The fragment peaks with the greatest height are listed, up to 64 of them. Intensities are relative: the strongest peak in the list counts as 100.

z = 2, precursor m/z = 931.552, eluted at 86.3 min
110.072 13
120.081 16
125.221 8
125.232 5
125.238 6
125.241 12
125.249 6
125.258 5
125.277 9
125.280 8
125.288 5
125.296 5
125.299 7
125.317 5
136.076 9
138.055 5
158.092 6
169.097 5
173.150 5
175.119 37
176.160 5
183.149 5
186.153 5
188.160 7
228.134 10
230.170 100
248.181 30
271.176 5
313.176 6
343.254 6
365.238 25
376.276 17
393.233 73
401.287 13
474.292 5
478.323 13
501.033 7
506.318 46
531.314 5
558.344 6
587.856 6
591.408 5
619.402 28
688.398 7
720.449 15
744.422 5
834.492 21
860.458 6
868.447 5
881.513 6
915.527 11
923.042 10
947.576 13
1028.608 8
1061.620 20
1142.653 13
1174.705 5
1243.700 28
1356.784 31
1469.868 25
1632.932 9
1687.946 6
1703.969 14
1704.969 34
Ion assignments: imm(Y) 136.076 | y1-NH3 158.092 | y1 175.119 | internal-NL 228.134 | tag ion 230.170 | y2-NH3 271.176 | a1 365.238 | b1 393.233 | y3 401.287 | a2 478.323 | b2 506.318 | a3 591.408 | b3 619.402 | y6 688.398 | b4 720.449 | b5 834.492 | y8 915.527 | precursor-NH3++ 923.042 | b6 947.576 | y9 1028.608 | b7 1061.620 | y10 1142.653 | b8 1174.705 | y11 1243.700 | y12 1356.784 | y13 1469.868
Candidate: [TMT6plex]-YILTNLNIASELLR (0.99)
Monoisotopic mass: 1861.0876 Da
Bond coverage: 10 of 13
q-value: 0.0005
Stretches of unproven order: A9-E11

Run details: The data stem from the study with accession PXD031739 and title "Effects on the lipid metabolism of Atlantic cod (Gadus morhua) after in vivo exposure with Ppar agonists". Sample origin: Gadus morhua. Recorded for this sample: material: liver. Proteins were digested with trypsin. Instrument = Q Exactive; fragmentation = HCD.